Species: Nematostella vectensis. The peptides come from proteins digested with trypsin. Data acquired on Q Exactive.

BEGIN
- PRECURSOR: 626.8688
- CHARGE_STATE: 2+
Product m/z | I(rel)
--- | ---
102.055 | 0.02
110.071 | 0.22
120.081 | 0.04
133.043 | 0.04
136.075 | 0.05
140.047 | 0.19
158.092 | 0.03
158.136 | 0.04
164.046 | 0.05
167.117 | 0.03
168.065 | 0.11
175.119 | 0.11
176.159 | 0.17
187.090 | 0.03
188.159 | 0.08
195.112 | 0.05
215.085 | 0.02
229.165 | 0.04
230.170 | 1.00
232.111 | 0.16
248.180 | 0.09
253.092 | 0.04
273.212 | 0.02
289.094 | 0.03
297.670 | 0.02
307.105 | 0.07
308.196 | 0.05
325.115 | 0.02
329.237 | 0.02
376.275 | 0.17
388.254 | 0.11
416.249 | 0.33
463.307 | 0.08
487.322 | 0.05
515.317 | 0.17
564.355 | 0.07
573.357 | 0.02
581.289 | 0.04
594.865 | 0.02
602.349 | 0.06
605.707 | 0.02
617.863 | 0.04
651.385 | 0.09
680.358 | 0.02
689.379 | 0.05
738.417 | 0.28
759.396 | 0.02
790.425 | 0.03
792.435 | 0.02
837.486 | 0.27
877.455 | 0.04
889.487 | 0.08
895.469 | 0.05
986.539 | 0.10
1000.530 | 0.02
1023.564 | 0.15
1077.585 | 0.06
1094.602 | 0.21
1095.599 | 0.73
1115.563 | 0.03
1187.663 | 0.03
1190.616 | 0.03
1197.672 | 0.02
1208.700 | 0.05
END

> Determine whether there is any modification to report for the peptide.
Yes, the following: a TMT 6/10/11-plex tag on the N-terminus and a TMT 6/10/11-plex tag on K7.

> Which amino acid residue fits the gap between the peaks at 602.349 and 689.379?
Observed 87.030, residue mass 87.032, matched to serine (S).

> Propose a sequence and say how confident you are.
(tmt)-WVSSTSK(tmt)
Confidence: 99%

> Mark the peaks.
y1+ at 376.275, y2+ at 463.307, y3+ at 564.355, y4+ at 651.385, y5+ at 738.417, y6+ at 837.486, b1+ at 416.249, b2+ at 515.317, b3+ at 602.349, b4+ at 689.379, b5+ at 790.425, b6+ at 877.455, a1+ at 388.254, a2+ at 487.322, precursor-H2O++ at 617.863, intact tag at 230.170

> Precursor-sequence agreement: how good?
Error in ppm: +0.1 (calculated m/z 626.8687).

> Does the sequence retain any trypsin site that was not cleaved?
Zero.

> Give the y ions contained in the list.
y1, y2, y3, y4, y5 and y6.